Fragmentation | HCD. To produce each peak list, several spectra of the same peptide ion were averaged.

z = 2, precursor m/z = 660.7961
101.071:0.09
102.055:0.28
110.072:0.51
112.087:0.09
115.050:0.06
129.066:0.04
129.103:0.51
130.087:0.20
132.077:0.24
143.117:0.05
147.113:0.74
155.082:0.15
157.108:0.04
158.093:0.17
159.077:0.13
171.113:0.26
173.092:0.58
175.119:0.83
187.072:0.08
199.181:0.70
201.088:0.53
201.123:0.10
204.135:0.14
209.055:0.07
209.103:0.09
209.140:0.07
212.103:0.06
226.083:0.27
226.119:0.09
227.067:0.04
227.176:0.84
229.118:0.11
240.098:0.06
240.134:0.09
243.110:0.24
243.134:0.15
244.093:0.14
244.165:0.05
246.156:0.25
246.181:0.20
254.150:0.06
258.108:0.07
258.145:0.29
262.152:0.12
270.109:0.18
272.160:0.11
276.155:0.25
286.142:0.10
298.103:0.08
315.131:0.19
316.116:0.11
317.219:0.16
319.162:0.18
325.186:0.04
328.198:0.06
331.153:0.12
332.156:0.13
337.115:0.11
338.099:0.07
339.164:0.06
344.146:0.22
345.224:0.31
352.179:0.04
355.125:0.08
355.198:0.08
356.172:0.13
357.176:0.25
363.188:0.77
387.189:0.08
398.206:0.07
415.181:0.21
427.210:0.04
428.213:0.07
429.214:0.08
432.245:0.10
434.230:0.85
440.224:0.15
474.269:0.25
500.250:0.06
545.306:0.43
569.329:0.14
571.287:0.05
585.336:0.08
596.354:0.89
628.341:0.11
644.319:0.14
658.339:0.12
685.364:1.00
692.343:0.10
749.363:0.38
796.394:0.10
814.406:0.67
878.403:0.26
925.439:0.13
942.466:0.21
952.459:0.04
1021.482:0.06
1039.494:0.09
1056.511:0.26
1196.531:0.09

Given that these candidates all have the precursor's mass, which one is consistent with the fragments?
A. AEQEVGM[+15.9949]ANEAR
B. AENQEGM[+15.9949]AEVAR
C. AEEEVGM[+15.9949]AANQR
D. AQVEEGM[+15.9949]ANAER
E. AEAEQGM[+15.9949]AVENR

Candidate B, AENQEGM[+15.9949]AEVAR. The number of matched b and y ions is 3 for A, 10 for B, 2 for C, 2 for D and 2 for E.

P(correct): 0.99
Assignments:
* 101.071 = imm. Q
* 102.055 = imm. E
* 112.087 = imm. R-17
* 157.108 = y1-18
* 158.093 = y1-17
* 173.092 = a2
* 175.119 = y1
* 201.088 = b2
* 246.156 = y2
* 298.103 = b3-17
* 315.131 = b3
* 328.198 = y3-17
* 345.224 = y3
* 474.269 = y4
* 545.306 = y5
* 628.341 = y6-64
* 685.364 = y7-64
* 692.343 = y6
* 749.363 = y7
* 814.406 = y8-64
* 878.403 = y8
* 942.466 = y9-64
* 1056.511 = y10-64